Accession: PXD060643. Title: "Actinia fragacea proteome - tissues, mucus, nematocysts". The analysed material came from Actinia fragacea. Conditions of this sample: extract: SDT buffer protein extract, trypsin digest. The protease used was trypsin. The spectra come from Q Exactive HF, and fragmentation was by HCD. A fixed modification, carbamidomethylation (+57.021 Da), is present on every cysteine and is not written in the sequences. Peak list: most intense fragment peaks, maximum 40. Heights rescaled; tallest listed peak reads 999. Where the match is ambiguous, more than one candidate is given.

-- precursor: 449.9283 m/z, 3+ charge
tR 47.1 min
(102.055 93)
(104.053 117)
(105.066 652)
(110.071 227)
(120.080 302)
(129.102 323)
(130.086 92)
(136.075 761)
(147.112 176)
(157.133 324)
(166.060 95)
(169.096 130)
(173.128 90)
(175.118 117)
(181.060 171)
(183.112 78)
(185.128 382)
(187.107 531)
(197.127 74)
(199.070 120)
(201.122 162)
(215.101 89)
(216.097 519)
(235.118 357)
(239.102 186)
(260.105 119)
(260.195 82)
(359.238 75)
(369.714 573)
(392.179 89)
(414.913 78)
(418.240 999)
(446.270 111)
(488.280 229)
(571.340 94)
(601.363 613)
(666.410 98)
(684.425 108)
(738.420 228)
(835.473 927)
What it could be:
1) SQLAIPHLEALR | almost certain, 99%
Error: -2.9 ppm; Explained intensity: 55%; Cleavages seen: 7 of 11
Assigned peaks: 175.118 [y1], 359.238 [y3], 488.280 [y4], 601.363 [y5], 738.420 [y6], 369.714 [y6++], 835.473 [y7], 418.240 [y7++], 216.097 [b2], 199.070 [b2-NH3], 157.133 [int. LA-CO], 185.128 [int. LA], 235.118 [int. PH], 102.055 [immonium E], 110.071 [immonium H]